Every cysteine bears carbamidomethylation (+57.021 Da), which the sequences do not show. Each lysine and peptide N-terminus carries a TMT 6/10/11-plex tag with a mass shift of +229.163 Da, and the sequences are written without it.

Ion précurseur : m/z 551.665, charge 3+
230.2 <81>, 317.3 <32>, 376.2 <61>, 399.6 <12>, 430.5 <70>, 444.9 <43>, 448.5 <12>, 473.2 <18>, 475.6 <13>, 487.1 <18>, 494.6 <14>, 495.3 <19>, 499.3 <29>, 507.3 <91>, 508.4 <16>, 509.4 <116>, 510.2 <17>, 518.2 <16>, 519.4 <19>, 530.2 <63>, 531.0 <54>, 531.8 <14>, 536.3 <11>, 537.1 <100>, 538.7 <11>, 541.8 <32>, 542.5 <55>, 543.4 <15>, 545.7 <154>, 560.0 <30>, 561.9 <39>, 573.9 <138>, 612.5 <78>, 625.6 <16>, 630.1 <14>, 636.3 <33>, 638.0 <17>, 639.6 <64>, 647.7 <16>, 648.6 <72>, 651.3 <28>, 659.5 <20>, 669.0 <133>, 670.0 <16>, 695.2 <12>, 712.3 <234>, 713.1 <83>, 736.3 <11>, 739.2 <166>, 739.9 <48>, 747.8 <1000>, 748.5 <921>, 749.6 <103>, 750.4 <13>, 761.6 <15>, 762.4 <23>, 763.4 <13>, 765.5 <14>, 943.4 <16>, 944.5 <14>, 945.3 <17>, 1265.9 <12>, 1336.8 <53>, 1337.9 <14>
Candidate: SLTKEEMK
Estimated probability: 0.99
Molecular formula: C64[13C]12H132N13[15N]3O21S; Calculated mass: 1651.9787 Da; Explained intensity: 23%; Precursor neutral mass: 1651.973 Da; Stretches of unproven order: none
Labelled peaks: b(1) at 317.3, y(1) at 376.2, b(4)^2+ at 444.9, y(2) at 507.3, y(2) iso1 at 508.4, b(5)^2+ at 509.4, p-H2O^3+ at 545.7, y(5)^2+ at 561.9, b(6)^2+ at 573.9, y(6)^2+ at 612.5, y(3) at 636.3, b(7)^2+ at 639.6, y(7)^2+ at 669.0, y(7) at 1336.8, y(7) iso1 at 1337.9

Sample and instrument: The sample analysed here came from Rattus norvegicus. Recorded for this sample: strain: Han Wistar (RjHan:WI); time: 12 weeks on diet; diet: CDAA and CSAA animals mixed in one TMT plex. The digesting enzyme was trypsin. Spectra were recorded on Orbitrap Fusion Lumos using CID fragmentation. Fragment tolerance: 0.5 m/z.